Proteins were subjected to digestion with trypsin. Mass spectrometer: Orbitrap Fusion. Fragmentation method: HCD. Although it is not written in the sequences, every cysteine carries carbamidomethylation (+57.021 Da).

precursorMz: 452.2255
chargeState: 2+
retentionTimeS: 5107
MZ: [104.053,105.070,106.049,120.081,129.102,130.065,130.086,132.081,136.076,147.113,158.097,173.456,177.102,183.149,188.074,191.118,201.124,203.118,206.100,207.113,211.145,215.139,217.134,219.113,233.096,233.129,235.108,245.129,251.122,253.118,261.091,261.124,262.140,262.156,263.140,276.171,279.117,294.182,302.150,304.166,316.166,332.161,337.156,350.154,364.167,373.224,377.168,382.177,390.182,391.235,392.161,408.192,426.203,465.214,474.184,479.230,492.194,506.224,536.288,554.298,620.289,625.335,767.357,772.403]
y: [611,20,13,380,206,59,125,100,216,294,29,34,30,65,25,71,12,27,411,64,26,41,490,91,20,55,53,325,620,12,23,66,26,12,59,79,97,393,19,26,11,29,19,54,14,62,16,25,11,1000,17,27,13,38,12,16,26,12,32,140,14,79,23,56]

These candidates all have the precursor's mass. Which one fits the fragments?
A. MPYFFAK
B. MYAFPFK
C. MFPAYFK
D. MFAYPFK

D, sequence MFAYPFK. The b and y ion matches total 3 for A, 4 for B, 5 for C and 8 for D.

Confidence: 0.99
Matched peaks: 104.05 -> imm. M, 120.08 -> imm. F, 129.10 -> y1-H2O+, 130.09 -> y1-NH3+, 136.08 -> imm. Y, 147.11 -> y1+, 191.12 -> internal FA-CO, 207.11 -> internal AY-CO, 217.13 -> internal PF-CO, 219.11 -> internal FA, 233.13 -> internal YP-CO, 235.11 -> internal AY, 245.13 -> internal PF, 251.12 -> a2+, 261.12 -> internal YP, 276.17 -> y2-H2O+, 279.12 -> b2+, 294.18 -> y2+, 332.16 -> internal AYP, 350.15 -> b3+, 373.22 -> y3-H2O+, 382.18 -> internal FAY, 391.24 -> y3+, 408.19 -> internal YPF, 479.23 -> internal FAYP, 536.29 -> y4-H2O+, 554.30 -> y4+, 625.34 -> y5+, 772.40 -> y6+
Apparently also in the isolation window: MELPIFKDDDK (3+, m/z 450.89): 261.09 -> b2+, 262.14 -> y2+, 377.17 -> y3+, 492.19 -> y4+, 620.29 -> y5+, 767.36 -> y6+